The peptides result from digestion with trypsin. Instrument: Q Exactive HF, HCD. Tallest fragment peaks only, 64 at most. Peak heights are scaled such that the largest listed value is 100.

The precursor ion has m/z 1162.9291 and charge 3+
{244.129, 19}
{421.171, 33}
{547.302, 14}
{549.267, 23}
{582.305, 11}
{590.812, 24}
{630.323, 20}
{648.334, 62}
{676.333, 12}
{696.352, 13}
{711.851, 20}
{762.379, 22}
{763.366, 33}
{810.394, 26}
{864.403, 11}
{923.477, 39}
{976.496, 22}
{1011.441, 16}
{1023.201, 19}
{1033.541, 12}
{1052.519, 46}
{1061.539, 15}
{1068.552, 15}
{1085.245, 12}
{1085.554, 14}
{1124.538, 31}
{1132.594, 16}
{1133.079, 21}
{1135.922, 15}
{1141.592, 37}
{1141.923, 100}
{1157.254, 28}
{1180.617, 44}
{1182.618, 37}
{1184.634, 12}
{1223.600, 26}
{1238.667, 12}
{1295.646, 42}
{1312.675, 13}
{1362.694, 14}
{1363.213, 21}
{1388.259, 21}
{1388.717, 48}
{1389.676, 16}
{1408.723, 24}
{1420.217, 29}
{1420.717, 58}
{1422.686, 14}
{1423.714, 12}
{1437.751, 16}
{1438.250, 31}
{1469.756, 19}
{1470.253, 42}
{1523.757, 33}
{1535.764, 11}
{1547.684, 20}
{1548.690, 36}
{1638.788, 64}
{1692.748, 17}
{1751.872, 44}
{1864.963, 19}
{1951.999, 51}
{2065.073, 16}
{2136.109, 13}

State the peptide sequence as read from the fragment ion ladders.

Precursor: m/z 1162.9291; charge: 3+; neutral mass: 3485.765 Da.

With water plus a proton (19.018) as the starting point, the y ladder from the C-terminus reads:
y 582.305: +563.287 = an unresolved gap
y 696.352: +114.047 = N
y 810.394: +114.042 = N
y 923.477: +113.083 = L/I
y 1052.519: +129.042 = E
y 1180.617: +128.098 = K
y 1295.646: +115.029 = D
y 1408.723: +113.077 = L/I
y 1523.757: +115.034 = D
y 1638.788: +115.031 = D
y 1751.872: +113.084 = L/I
y 1864.963: +113.091 = L/I
y 1951.999: +87.036 = S
y 2065.073: +113.074 = L/I
y 2136.109: +71.036 = A
From the end of the y ladder to the whole peptide (MH+): 1350.66 = an unresolved gap

b series, read from the N-terminus, starting from a proton (1.007):
b 421.171: +420.164 = an unresolved gap
b 549.267: +128.096 = K
b 648.334: +99.067 = V
b 763.366: +115.032 = D
b 864.403: +101.037 = T
b 1011.441: +147.038 = M(+15.99)
b 1124.538: +113.097 = L/I
b 1223.600: +99.062 = V
b 1422.686: +199.086 = a gap that may be A + Q (this step gives no order)
b 1535.764: +113.078 = L/I

Across the two ladders, b 1223.600 to the complement of y 2136.109: 128.07 = Q

The steps fix <420.164>KVDTM(+15.99)LVQALSLLDDLDKELNN<563.287>, where a mass stands for residues that they leave open. L stands for leucine or isoleucine, which have the same mass.

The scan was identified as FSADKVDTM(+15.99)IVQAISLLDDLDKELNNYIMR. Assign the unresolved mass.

The gap of 420.164 is FSAD, calculated 420.164.
The gap of 563.287 is YIMR, calculated 563.289.
Total: 3485.742 Da calculated, 3485.765 Da from the precursor.

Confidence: 99%
Peaks accounted for: y4 = 582.31 | y5 = 696.35 | y6 = 810.39 | y7 = 923.48 | y8 = 1052.52 | y9 = 1180.62 | y9^2 = 590.81 | y10 = 1295.65 | y11 = 1408.72 | y12 = 1523.76 | y12^2 = 762.38 | y13 = 1638.79 | y14 = 1751.87 | y15 = 1864.96 | y16 = 1952.00 | y16^2 = 976.50 | y17 = 2065.07 | y18 = 2136.11 | y18^2 = 1068.55 | y19^2 = 1132.59 | y21^2 = 1238.67 | y23^2 = 1362.69 | y24^2 = 1420.22 | y25^2 = 1469.76 | b4 = 421.17 | b5 = 549.27 | b6 = 648.33 | b7 = 763.37 | b8 = 864.40 | b9 = 1011.44 | b10 = 1124.54 | b11 = 1223.60 | b12^2 = 676.33 | b13 = 1422.69 | b13^2 = 711.85 | b14 = 1535.76 | y25-64^2 = 1437.75 | b6-18 = 630.32 | p-64^3 = 1141.59 | p-17^3 = 1157.25 | internal-DK = 244.13 | p-64^3 13C = 1141.92 | y24^2 13C = 1420.72 | y25-64^2 13C = 1438.25 | y25^2 13C = 1470.25